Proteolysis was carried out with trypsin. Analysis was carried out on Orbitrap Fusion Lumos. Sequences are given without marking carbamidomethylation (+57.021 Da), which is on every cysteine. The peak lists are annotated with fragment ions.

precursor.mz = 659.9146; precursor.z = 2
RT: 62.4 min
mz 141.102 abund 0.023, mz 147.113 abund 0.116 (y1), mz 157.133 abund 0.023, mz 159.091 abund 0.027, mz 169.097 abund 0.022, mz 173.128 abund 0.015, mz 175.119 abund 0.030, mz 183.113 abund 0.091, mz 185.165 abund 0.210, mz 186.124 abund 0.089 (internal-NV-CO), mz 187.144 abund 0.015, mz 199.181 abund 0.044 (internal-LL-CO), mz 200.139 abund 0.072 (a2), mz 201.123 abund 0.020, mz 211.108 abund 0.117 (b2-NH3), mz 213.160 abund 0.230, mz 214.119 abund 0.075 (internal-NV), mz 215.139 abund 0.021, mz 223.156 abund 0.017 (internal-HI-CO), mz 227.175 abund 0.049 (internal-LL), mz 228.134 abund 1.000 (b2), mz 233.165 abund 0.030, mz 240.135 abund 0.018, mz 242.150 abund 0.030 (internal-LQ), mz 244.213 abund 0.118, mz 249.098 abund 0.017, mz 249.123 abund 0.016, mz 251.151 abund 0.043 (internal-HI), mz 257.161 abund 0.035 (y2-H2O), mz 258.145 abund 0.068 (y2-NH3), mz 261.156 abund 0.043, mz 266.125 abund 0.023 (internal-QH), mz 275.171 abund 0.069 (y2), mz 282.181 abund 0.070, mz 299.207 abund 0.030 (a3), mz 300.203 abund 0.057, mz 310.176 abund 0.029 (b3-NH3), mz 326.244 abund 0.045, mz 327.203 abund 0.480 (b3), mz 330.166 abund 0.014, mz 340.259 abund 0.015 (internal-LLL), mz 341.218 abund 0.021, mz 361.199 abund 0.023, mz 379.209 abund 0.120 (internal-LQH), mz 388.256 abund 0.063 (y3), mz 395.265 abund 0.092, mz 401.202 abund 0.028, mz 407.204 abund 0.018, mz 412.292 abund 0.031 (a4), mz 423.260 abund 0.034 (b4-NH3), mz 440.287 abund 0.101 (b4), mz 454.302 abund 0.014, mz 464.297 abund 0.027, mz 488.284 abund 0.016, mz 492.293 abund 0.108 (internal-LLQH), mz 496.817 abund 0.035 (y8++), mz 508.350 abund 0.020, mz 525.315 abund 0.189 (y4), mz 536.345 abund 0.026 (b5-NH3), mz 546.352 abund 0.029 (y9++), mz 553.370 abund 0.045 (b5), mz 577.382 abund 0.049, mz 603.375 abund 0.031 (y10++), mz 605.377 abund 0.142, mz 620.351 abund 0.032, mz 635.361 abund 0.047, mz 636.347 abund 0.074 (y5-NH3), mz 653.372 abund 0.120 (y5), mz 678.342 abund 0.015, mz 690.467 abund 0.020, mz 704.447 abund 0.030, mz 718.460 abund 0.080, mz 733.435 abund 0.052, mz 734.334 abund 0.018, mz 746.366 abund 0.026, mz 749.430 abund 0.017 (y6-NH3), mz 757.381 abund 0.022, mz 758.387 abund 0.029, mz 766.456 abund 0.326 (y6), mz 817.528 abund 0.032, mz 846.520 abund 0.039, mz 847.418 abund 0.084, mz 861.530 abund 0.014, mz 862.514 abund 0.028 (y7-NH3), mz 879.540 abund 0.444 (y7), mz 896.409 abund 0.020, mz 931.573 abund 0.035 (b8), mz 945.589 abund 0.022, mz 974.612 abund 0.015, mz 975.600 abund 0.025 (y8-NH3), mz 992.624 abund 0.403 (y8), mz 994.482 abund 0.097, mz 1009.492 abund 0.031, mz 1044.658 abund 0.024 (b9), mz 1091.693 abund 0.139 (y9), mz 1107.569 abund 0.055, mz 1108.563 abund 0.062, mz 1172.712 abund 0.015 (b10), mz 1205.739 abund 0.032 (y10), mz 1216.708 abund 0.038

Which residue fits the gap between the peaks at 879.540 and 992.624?
Observed difference: 113.084. Matching residue: leucine or isoleucine (L/I). Residue mass: 113.084.

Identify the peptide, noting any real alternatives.
LNVLLLQHIQK (confidence 0.99)
Likely also present: VLIFTEENINK (2+, m/z 660.36): b2 213.160, y2 261.156, b3 326.244, y4 488.284, y6 746.366, y7 847.418, y8 994.482, y9 1107.569